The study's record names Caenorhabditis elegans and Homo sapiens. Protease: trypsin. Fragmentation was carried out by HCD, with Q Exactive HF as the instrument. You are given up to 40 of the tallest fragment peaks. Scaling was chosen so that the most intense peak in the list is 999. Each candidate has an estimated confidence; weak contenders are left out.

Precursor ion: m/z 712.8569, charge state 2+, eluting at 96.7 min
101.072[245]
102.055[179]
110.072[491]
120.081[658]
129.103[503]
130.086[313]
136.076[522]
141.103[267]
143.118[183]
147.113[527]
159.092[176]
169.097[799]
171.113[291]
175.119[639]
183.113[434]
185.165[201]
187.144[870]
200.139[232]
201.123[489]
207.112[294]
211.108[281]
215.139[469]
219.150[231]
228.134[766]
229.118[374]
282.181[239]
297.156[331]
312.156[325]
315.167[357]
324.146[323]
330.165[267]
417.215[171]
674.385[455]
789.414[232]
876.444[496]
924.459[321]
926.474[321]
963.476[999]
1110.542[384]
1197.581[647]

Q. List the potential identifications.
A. LNSFSSDASELVR (confidence 99%)

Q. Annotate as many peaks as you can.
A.
102.055	imm. E
120.081	imm. F
175.119	y1
200.139	a2
211.108	b2-NH3
228.134	b2
297.156	b3-H2O
312.156	int. SEL-H2O
315.167	b3
330.165	int. SEL
674.385	y6
789.414	y7
876.444	y8
963.476	y9
1110.542	y10
1197.581	y11

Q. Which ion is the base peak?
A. m/z 963.476 corresponds to y9, i.e. the last 9 residues (SSDASELVR), charge 1+.

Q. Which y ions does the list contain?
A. y1, y6, y7, y8, y9, y10 and y11.